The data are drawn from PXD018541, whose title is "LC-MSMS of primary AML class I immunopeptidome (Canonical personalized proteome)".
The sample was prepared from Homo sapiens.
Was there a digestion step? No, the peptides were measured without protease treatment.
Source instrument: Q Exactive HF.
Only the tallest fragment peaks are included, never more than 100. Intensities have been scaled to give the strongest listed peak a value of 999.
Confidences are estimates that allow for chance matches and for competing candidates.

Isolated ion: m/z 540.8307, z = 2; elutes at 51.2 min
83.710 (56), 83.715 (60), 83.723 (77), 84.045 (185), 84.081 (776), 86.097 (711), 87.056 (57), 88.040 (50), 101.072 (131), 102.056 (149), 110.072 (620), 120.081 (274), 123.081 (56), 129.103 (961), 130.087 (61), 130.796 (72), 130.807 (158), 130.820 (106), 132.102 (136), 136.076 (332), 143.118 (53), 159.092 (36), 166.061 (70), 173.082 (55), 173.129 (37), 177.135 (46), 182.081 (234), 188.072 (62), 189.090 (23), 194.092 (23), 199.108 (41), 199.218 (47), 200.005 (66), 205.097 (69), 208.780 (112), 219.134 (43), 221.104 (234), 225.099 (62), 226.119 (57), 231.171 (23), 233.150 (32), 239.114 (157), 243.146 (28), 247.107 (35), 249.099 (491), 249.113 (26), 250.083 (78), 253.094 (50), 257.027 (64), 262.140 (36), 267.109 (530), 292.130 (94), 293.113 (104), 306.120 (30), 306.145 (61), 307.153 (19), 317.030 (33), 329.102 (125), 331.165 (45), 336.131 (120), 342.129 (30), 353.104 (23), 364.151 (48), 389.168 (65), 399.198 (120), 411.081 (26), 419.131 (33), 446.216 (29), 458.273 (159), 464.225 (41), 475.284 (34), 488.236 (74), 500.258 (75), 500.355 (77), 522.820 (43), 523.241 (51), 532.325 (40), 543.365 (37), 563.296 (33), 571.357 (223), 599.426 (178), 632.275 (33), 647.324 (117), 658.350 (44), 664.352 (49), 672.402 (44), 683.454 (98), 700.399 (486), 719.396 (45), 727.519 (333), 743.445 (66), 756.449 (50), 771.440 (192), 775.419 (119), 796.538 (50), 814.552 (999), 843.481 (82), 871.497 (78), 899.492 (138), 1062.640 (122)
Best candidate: EHSKVRLVI (99%)
Modified residues: none; Monoisotopic mass: 1079.6451 Da; Precursor error: +1.6 ppm; Backbone bonds with an ion: 6 of 8; Species: Homo sapiens; Residues whose order the peaks leave open: E1-H2, R6-L7
Assigned peaks: 132.102 = y1; 231.171 = y2; 500.355 = y4; 599.426 = y5; 727.519 = y6; 814.552 = y7; 267.109 = b2; 475.284 = b8^2; 796.538 = y7-18; 249.099 = b2-18; 336.131 = b3-18; 464.225 = b4-18; 563.296 = b5-18; 719.396 = b6-18; 102.056 = a1; 239.114 = a2; 84.045 = E-18 immonium; 84.081 = K-17 immonium; 86.097 = L/I immonium; 110.072 = H immonium